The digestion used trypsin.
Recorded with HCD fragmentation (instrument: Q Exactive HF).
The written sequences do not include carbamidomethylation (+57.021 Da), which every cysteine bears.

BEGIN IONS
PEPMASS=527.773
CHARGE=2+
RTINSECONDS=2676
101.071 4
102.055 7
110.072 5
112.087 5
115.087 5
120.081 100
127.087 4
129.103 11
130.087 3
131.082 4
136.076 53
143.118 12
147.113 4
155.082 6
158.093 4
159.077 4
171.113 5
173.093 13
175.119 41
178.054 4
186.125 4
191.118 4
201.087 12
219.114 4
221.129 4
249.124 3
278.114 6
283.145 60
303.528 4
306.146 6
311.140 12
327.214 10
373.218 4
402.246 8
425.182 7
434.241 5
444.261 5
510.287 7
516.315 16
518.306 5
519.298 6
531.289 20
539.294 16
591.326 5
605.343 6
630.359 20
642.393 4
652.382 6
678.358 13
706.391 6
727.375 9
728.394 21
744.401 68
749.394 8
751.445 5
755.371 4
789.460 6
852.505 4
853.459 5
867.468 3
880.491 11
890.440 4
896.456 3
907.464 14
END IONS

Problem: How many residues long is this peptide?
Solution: The peptide has 8 residues.

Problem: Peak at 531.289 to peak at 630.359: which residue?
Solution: Gap: 99.070 | Match: valine (V) | Residue mass: 99.068

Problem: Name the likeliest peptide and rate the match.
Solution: {"FYNVENLR": "99%"}

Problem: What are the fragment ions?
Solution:
immonium E 102.055
immonium R-NH3 112.087
immonium F 120.081
immonium Y 136.076
y1-NH3 158.093
y1 175.119
internal-YN 278.114
a2 283.145
b2 311.140
y3 402.246
b3 425.182
y4 531.289
y5 630.359
y6-NH3 727.375
y6 744.401
y7-NH3 890.440
y7 907.464

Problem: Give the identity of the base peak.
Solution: That peak, m/z 120.081, is immonium F: the immonium ion of phenylalanine.